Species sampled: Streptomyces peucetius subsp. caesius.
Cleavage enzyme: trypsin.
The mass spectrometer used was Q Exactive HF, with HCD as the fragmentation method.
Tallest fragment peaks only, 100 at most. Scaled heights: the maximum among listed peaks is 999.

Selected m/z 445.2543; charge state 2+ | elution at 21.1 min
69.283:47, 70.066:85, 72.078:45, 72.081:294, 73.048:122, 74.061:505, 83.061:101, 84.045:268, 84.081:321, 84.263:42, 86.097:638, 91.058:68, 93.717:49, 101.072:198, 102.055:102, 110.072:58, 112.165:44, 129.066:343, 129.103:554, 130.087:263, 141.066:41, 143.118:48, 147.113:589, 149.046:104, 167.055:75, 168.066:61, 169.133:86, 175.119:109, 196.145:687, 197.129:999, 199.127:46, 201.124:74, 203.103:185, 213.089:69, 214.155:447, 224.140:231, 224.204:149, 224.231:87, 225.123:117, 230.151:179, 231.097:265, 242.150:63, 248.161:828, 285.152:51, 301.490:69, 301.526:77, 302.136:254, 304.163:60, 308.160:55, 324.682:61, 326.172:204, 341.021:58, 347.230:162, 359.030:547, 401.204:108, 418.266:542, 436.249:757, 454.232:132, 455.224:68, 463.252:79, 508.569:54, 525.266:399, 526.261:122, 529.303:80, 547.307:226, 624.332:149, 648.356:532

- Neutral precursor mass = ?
  Using (m/z − 1.00728) × 2, the mass is 888.494 Da.

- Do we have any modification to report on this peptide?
  The answer is no.

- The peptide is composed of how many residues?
  The peptide is 8 residues long.

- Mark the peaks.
  147.113 -> y1 +K | 248.161 -> y2 +T | 347.230 -> y3 +V | 418.266 -> y4 +A | 547.307 -> y5 +E | 648.356 -> y6 +T | 324.682 -> y6++ | 242.150 -> b2 +QI | 129.103 -> y1-H2O | 130.087 -> y1-NH3 | 230.151 -> y2-H2O | 201.124 -> y4-NH3++ | 529.303 -> y5-H2O | 224.140 -> b2-H2O | 225.123 -> b2-NH3 | 326.172 -> b3-NH3 | 454.232 -> b4-H2O | 525.266 -> b5-H2O | 624.332 -> b6-H2O | 101.072 -> a1 | 214.155 -> a2 | 436.249 -> precursor-H2O++ | 203.103 -> internal-TE-CO | 213.089 -> internal-TE-H2O | 231.097 -> internal-TE | 302.136 -> internal-TEA | 401.204 -> internal-TEAV | 72.081 -> Imm-V | 74.061 -> Imm-T | 84.045 -> Imm-E-H2O | 84.081 -> Imm-K-NH3 | 86.097 -> Imm-L/I | 102.055 -> Imm-E

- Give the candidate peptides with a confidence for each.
  QITEAVTK 99%

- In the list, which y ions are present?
  y1, y2, y3, y4, y5 and y6.

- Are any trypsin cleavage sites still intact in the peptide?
  No site was missed.